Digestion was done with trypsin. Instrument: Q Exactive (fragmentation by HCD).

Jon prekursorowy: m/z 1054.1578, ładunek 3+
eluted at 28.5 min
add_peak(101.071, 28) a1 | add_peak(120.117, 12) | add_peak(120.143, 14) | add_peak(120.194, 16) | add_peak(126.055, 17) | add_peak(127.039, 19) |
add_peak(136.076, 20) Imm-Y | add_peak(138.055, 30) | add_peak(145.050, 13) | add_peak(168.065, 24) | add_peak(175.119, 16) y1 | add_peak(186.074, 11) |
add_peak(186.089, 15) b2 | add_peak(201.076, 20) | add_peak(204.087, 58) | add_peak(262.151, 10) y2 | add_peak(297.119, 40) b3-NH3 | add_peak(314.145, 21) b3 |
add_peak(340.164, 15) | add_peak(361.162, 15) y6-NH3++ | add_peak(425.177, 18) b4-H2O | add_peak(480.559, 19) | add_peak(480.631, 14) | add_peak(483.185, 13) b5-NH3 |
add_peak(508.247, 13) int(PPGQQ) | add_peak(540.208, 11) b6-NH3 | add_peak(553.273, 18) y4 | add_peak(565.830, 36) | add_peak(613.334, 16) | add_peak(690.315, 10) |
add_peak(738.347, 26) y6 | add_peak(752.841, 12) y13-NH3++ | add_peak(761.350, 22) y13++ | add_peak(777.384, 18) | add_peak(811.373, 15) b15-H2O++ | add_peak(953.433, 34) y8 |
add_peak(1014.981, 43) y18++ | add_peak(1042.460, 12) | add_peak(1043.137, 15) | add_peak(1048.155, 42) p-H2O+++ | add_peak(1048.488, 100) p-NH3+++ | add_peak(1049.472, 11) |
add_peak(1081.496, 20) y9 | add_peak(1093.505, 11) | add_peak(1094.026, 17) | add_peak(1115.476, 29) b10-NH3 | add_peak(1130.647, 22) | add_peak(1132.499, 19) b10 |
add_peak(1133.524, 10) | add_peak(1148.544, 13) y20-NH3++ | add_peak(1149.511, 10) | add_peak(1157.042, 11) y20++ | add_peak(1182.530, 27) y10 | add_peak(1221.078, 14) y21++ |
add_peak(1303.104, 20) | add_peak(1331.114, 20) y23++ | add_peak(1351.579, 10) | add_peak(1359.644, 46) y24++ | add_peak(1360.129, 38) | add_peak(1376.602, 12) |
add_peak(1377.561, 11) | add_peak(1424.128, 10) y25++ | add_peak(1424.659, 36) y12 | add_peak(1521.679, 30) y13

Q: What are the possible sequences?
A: QGQEGGYQQRPPGQQPNQTQSQGQYQSR
Est. probability: 99%
Also possible: none